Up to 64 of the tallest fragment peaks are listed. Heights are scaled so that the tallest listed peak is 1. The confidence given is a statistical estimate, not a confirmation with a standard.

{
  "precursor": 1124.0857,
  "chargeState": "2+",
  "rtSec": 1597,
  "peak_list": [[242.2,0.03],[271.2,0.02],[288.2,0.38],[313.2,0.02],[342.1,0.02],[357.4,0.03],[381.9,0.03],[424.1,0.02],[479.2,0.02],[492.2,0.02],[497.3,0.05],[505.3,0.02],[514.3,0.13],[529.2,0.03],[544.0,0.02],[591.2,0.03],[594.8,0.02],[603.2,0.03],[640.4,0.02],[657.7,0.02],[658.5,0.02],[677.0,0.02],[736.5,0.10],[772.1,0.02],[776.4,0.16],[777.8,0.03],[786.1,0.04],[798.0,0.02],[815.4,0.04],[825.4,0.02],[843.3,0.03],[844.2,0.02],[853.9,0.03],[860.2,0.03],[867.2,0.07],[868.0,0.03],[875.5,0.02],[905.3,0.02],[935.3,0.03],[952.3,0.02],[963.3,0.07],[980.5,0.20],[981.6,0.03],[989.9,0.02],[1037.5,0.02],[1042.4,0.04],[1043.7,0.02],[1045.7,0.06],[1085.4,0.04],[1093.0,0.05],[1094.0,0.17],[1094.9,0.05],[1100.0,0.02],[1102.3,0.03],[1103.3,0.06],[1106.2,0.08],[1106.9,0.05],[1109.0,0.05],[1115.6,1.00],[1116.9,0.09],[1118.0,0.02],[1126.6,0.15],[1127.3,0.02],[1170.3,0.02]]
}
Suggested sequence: RLATSGVSAHPQHEVYPEIR (0.99)
PTMs: none
Chemical formula: C98H155N31O30
Calculated monoisotopic mass: 2246.1556 Da
Precursor mass error: +0.5 ppm
Explained intensity: 31%
Cleavages seen: 7 of 19
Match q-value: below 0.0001
Taxon: Bacillus subtilis
Neutral mass: 2246.157 Da
Stretches of unproven order: R1-S5, G6-A9, P11-Q12, H13-E14, V15-Y16, P17-E18, I19-R20
Peak identities: 288.2 y2, 514.3 y4, 776.4 y6, 1042.4 y8, 529.2 b5, 843.3 b9, 980.5 b10, 736.5 b14^2, 497.3 y4-NH3, 825.4 b9-H2O, 242.2 a2, 815.4 a9, 844.2 b9 M+1, 981.6 b10 M+1

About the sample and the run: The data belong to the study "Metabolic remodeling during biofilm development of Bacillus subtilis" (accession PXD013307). The specimen is from Bacillus subtilis subsp. subtilis NCIB 3610 = ATCC 6051 = DSM 10. Recorded for this sample: strain: NCIB 3610; material: pellicle biofilm cells; time: 28 h. Proteins were subjected to digestion with trypsin. How were the ions fragmented? By HCD. Fragment m/z values are accurate only to about 0.5.